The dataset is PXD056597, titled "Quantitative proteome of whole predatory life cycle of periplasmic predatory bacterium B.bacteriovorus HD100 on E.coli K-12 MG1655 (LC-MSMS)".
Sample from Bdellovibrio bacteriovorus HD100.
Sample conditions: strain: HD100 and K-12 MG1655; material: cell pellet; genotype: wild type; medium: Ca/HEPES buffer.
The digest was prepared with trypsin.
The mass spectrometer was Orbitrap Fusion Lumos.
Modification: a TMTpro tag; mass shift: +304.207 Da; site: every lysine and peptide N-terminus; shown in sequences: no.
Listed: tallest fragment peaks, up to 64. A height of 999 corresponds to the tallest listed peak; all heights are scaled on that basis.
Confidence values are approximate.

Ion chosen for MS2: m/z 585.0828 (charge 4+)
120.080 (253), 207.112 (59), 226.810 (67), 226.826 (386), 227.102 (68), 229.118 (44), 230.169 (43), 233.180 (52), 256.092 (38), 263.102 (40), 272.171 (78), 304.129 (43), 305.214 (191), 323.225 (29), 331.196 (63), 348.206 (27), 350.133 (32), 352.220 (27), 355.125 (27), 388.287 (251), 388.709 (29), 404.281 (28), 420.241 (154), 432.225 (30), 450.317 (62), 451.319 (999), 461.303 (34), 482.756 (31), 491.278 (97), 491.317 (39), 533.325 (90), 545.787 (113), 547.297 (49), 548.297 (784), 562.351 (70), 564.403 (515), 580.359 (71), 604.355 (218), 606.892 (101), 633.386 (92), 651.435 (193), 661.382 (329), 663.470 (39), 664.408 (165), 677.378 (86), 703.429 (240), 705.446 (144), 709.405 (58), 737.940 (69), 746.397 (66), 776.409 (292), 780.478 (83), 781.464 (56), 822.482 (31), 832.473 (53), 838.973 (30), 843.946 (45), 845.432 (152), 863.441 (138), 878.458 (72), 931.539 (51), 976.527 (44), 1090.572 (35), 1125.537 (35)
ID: DAGIDSFDKESIK
Assignment confidence: high, 99%
Close rivals: none
Molecular formula: C85[13C]21H172N18[15N]6O33; Theoretical neutral mass: 2336.3045 Da; Mass error: -1.0 ppm; Matched intensity: 64%; Backbone bonds with an ion: 12 of 12; Taxon: Bdellovibrio bacteriovorus; Precursor neutral mass: 2336.302 Da; Stretches of unproven order: none
Fragment annotation: F immonium at 120.08; ID internal at 229.12; FD internal at 263.10; cleaved tag at 305.21; DSF internal at 350.13; b1+ at 420.24; y1+ at 451.32; b2+ at 491.28; b3+ at 548.30; KE internal at 562.35; y2+ at 564.40; y5++ at 606.89; a4+ at 633.39; y3+ at 651.44; b4+ at 661.38; y6++ at 664.41; DKE internal at 677.38; y7++ at 737.94; b5+ at 776.41; y4+ at 780.48; y8++ at 781.46; y9++ at 838.97; b10++ at 843.95; b6-H2O+ at 845.43; b6+ at 863.44; b11-H2O++ at 878.46; b8+ at 1125.54